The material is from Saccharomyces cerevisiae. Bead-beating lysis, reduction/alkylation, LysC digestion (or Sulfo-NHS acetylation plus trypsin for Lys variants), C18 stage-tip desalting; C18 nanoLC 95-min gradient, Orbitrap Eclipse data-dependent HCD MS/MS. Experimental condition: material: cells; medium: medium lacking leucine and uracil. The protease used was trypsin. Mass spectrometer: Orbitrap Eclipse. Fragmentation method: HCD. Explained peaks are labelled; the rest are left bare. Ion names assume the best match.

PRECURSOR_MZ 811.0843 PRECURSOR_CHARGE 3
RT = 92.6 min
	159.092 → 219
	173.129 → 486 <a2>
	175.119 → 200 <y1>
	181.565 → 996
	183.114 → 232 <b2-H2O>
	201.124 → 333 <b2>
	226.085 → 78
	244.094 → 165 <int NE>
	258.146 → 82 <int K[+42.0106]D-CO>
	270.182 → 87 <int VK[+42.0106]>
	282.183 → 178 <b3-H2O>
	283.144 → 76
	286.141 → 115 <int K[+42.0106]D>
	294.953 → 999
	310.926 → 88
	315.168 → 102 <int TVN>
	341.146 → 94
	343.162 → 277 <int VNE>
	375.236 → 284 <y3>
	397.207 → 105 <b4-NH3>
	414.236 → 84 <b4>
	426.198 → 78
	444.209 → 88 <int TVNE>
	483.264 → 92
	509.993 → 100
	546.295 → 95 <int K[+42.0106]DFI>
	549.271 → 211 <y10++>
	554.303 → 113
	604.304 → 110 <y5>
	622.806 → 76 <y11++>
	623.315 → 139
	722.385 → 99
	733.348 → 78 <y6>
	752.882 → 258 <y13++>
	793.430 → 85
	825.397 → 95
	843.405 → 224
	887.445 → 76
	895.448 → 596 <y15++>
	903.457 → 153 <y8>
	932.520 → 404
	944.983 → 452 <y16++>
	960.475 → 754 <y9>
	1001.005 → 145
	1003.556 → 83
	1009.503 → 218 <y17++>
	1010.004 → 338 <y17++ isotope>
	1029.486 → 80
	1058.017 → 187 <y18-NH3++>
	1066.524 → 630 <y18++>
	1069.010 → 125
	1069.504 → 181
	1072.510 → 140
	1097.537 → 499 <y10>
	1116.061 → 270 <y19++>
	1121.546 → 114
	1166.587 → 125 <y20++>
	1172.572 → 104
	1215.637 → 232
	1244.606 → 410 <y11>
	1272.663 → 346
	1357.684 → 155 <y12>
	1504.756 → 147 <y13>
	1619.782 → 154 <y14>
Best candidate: VTVNEVK[+42.0106]DFIFHGGLENDSLR
Match probability: 99%
Chemical formula: C108H167N29O35
Precursor mass error: +5.4 ppm
Bond coverage: 17 of 20
From protein: GTPase-activating protein GYP7 (GYP7, P48365)
Protein's organism: Saccharomyces cerevisiae
Order not fixed by the main ion series: G14-L15, N17-D18, S19-L20